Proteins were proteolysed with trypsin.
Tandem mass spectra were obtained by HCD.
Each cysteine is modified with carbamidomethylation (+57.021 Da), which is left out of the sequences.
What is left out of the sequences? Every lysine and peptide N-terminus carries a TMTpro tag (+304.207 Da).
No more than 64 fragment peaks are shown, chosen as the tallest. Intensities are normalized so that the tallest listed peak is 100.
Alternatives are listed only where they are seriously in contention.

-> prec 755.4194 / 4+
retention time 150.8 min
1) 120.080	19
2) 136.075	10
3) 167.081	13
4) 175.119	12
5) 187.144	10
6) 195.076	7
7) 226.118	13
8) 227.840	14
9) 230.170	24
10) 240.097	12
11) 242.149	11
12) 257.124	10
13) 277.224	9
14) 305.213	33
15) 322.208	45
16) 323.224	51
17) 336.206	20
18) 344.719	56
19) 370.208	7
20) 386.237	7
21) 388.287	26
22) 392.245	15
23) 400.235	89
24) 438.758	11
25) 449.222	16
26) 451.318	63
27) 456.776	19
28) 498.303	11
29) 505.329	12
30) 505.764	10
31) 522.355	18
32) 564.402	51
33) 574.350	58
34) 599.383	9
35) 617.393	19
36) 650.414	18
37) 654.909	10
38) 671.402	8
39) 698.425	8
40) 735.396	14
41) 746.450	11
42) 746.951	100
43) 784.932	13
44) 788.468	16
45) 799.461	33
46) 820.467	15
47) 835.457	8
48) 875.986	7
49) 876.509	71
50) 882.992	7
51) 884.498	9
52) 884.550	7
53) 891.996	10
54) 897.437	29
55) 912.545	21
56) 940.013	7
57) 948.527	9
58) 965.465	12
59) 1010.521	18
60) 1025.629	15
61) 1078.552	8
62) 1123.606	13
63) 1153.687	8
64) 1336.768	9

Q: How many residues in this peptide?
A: The peptide is 19 residues long.

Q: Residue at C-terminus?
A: It is lysine (K).

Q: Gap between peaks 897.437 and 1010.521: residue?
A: The spacing comes out at 113.084. That corresponds to leucine or isoleucine (L/I), residue mass 113.084.

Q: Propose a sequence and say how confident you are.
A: SLS[Phospho]PQLLQQM[Oxidation]PSKPEGAAK (99%)

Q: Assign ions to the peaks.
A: 226.118 (int PQ), 242.149 (int QL), 257.124 (int QQ), 305.213 (tag ion), 370.208 (int LQQ), 392.245 (b1), 438.758 (y6(2+)), 451.318 (y1), 498.303 (y9(3+)), 505.329 (b2), 522.355 (y2), 574.350 (b3-H3PO4), 599.383 (int PSK-H2O), 617.393 (int PSK), 650.414 (y4), 654.909 (y7(2+)), 671.402 (b4-H3PO4), 698.425 (y8(2+)), 746.951 (y9(2+)), 788.468 (y10-CH4SO(2+)), 799.461 (b5-H3PO4), 820.467 (y10(2+)), 875.986 (y11-NH3(2+)), 876.509 (y6), 884.498 (y11(2+)), 897.437 (b5), 912.545 (b6-H3PO4), 940.013 (y12-NH3(2+)), 948.527 (y12(2+)), 1010.521 (b6), 1025.629 (b7-H3PO4), 1123.606 (b7), 1153.687 (b8-H3PO4)